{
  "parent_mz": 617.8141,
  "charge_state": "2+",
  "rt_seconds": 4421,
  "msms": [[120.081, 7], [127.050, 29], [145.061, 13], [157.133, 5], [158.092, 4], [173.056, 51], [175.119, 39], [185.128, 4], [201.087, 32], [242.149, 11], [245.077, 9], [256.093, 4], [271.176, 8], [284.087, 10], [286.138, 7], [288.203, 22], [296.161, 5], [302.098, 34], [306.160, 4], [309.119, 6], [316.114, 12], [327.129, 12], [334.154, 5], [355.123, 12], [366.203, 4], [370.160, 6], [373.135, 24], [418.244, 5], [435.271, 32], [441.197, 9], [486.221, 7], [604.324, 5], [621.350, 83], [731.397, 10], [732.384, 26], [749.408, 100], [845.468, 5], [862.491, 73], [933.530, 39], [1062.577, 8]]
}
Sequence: GDEALQWFLR (very strong, 99%)
Modifications: none
Elemental formula: C57H83N15O16
Calculated mass: 1233.6142 Da
Precursor mass error: -0.5 ppm
Order not shown by the fragments: G1-D2
Assigned peaks: {"y5": 749.408, "y4": 621.350, "y6": 862.491, "b2": 173.056, "y1": 175.119, "y7": 933.530, "b3": 302.098, "y3": 435.271, "int(EA)": 201.087, "y5-NH3": 732.384, "b4": 373.135, "y2": 288.203, "a2": 145.061, "b4-H2O": 355.123, "int(DEA)": 316.114, "int(LQ)": 242.149, "b3-H2O": 284.087, "int(DE)": 245.077, "y2-NH3": 271.176, "y8": 1062.577, "b5": 486.221, "F immonium": 120.081, "int(AL-CO)": 157.133, "y3-NH3": 418.244, "y6-NH3": 845.468, "y4-NH3": 604.324, "int(WF)": 334.154, "y1-NH3": 158.092, "int(AL)": 185.128, "int(WF-CO)": 306.160}

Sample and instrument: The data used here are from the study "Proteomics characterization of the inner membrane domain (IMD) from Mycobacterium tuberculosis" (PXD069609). The analysed material came from Mycobacterium tuberculosis TBR27. Recorded for this sample: material: inner membrane domain fraction; medium: Middlebrook 7H9 with OADC. Digested with trypsin. Acquisition was done on Q Exactive.